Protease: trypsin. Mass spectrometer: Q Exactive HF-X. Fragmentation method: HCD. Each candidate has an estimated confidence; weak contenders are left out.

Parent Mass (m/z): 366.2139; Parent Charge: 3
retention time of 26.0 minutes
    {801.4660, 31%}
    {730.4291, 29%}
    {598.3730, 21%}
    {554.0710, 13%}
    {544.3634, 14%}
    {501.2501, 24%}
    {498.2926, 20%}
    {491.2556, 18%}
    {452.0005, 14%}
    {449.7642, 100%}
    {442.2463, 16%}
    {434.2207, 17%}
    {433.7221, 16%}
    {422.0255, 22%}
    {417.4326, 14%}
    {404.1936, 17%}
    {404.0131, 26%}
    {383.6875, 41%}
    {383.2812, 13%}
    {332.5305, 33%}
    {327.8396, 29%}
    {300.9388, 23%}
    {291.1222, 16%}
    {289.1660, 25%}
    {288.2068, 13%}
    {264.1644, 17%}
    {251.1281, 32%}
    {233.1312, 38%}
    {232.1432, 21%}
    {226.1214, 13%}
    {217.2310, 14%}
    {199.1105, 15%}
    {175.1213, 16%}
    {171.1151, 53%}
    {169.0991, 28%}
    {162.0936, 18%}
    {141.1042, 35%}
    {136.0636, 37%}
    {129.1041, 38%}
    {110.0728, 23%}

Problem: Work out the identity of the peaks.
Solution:
y4: 544.3634
y6: 730.4291
y7: 801.4660
y8²⁺: 449.7642
y9²⁺: 498.2926
y9³⁺: 332.5305
b2: 199.1105
y1-H2O: 129.1041
a2: 171.1151

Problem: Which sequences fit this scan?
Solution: TPPAADQLRK
Confidence: very high, 99%
Close rivals: nothing close